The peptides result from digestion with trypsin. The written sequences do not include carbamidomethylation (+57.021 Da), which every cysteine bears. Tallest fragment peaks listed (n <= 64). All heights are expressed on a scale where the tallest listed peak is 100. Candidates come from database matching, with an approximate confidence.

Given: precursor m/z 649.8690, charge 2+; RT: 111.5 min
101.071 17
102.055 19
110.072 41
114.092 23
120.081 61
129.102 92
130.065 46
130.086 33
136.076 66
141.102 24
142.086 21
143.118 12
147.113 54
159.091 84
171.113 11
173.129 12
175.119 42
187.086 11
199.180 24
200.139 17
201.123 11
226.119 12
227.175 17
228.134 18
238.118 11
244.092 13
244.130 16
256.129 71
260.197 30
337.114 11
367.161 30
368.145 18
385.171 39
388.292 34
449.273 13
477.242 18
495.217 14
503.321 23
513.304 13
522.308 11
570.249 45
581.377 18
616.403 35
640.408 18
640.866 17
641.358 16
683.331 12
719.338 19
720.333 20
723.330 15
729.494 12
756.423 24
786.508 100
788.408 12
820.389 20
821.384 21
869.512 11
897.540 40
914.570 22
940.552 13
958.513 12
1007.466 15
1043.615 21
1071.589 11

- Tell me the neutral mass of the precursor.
  M = (m/z − 1.00728) × 2 = 1297.723 Da.

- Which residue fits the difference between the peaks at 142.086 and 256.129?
  Spacing 114.043 -> asparagine (N), residue mass 114.043.

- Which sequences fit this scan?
  (fo)-LNEQGLLDKLK (probable)

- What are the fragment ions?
  - 101.071: imm Q
- 102.055: imm E
- 114.092: a1
- 129.102: y1-18
- 130.086: y1-17
- 142.086: b1
- 143.118: internal GL-28
- 147.113: y1
- 171.113: internal GL
- 199.180: internal LL-28
- 227.175: internal LL
- 228.134: a2
- 238.118: b2-18
- 244.092: internal NE
- 244.130: internal DK
- 256.129: b2
- 260.197: y2
- 367.161: b3-18
- 368.145: b3-17
- 385.171: b3
- 388.292: y3
- 449.273: y8-17^2
- 495.217: b4-18
- 503.321: y4
- 513.304: y9-18^2
- 522.308: y9^2
- 570.249: b5
- 616.403: y5
- 640.866: parent-18^2
- 641.358: parent-17^2
- 683.331: b6
- 729.494: y6
- 786.508: y7
- 897.540: y8-17
- 914.570: y8
- 1043.615: y9

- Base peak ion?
  For m/z 786.508, the assignment is y7: the last 7 residues (GLLDKLK), charge 1+.

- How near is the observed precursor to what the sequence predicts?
  Theoretical m/z 649.8694; mass error -0.6 ppm.

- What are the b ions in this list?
  b1, b2, b3, b5 and b6.